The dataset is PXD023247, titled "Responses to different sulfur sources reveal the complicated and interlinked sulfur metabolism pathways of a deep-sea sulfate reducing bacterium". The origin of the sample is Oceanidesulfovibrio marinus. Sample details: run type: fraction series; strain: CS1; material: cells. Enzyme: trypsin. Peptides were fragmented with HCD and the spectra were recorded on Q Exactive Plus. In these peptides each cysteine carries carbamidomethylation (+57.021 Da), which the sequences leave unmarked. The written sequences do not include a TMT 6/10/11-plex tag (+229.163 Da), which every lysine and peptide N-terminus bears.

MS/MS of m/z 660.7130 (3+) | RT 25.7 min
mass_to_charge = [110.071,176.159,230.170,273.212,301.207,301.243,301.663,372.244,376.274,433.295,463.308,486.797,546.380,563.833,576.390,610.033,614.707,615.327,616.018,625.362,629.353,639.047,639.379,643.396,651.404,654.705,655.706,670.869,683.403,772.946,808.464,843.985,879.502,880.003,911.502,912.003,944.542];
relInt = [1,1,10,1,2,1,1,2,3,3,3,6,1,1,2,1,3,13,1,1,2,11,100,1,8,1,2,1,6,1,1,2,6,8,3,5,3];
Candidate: AAQDKPGMM[Oxidation]LSK (probable, 90%) or AAQDKPGM[Oxidation]MLSK (unlikely, 5%)
Positional isomers that this scan does not fully resolve.
Bonds covered: 9 of 11; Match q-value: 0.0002; Precursor neutral mass: 1979.117 Da; Stretches of unproven order: Q3-D4, P6-G7
Matched peaks, taking the likeliest candidate: {"precursor-CH4SO+++": 639.379, "b4": 615.327, "tag ion": 230.170, "y8-CH4SO++": 651.404, "y8++": 683.403, "b5++": 486.797, "y1": 376.274, "y7-CH4SO": 944.542, "y2": 463.308, "b1": 301.207, "b8++": 629.353, "y3": 576.390, "b2": 372.244, "a1": 273.212, "precursor-H2O+++": 654.705, "b7++": 563.833}